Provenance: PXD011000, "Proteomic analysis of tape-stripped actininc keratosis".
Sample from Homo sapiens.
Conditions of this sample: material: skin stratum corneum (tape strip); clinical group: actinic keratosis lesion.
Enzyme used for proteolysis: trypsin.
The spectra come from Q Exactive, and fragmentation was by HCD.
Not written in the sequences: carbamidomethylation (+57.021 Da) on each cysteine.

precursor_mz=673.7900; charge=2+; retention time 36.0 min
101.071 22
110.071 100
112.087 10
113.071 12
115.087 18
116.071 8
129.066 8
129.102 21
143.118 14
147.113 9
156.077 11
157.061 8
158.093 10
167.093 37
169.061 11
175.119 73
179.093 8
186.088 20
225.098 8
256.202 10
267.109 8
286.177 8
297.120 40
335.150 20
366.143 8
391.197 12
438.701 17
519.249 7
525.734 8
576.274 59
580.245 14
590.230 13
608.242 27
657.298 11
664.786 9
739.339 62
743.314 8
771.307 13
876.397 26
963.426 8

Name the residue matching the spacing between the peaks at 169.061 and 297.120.
For a gap of 128.059, the match is glutamine (Q), with residue mass 128.059.

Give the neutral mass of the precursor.
1345.565 Da. Working: subtract the proton mass 1.00728 from the m/z, then multiply by 2.

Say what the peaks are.
y(1) at 175.12, y(3) at 391.20, y(4) at 519.25, y(5) at 576.27, y(6) at 739.34, y(7) at 876.40, y(7)^2 at 438.70, y(8) at 963.43, y(9)^2 at 525.73, b(2) at 169.06, b(3) at 297.12, b(6) at 608.24, b(7) at 771.31, y(1)-NH3 at 158.09, b(4)-H2O at 366.14, b(6)-H2O at 590.23, a(6) at 580.25, a(7) at 743.31, prec-H2O^2 at 664.79, int(GQ) at 186.09, int(SH) at 225.10, imm. Q at 101.07, imm. H at 110.07, imm. R-NH3 at 112.09

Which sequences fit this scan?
{"(-17.03)-QGQSSHYGQTDR": "very high, 99%"}

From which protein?
Repetin (RPTN, Q6XPR3), residues 289 to 300.